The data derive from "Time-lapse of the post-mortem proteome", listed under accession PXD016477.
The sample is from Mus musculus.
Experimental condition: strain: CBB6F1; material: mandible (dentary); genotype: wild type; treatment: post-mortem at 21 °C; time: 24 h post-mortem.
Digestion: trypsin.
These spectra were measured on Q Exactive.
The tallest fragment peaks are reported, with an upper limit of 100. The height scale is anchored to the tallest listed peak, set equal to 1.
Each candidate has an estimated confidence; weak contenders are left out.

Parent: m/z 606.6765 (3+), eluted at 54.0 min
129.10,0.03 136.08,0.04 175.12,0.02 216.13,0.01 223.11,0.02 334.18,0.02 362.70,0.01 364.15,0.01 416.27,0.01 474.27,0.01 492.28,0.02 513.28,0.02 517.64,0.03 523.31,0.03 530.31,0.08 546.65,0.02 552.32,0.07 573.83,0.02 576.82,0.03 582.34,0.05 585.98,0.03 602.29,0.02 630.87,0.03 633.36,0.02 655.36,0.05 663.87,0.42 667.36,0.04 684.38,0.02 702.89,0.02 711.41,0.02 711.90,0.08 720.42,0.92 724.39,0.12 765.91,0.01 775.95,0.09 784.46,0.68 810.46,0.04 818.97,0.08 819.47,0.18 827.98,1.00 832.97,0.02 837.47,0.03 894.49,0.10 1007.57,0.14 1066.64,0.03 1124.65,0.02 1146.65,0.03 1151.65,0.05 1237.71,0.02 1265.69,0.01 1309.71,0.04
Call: YSKLYRLGLGHNQIR, 0.99
Elemental formula: C82H132N26O21; Mass error: +0.9 ppm; From protein: Biglycan (Bgn, P28653); Position in protein: 253-267; Observed mass: 1817.008 Da; Order taken from the database: none
Identified fragments: 136.08 = imm(Y) | 175.12 = y1 | 216.13 = internal-SK | 223.11 = a2 | 334.18 = y5 2+ | 362.70 = y6 2+ | 416.27 = y3 | 474.27 = b4-H2O | 492.28 = b4 | 513.28 = y4-NH3 | 523.31 = y13 3+ | 530.31 = y4 | 552.32 = y14 3+ | 573.83 = y10-NH3 2+ | 582.34 = y10 2+ | 655.36 = y11-NH3 2+ | 663.87 = y11 2+ | 667.36 = y5 | 711.90 = y12-NH3 2+ | 720.42 = y12 2+ | 724.39 = y6 | 765.91 = b13 2+ | 775.95 = y13-NH3 2+ | 784.46 = y13 2+ | 818.97 = y14-H2O 2+ | 819.47 = y14-NH3 2+ | 827.98 = y14 2+ | 837.47 = y7 | 894.49 = y8 | 1007.57 = y9 | 1146.65 = y10-NH3 | 1151.65 = b10 | 1309.71 = y11-NH3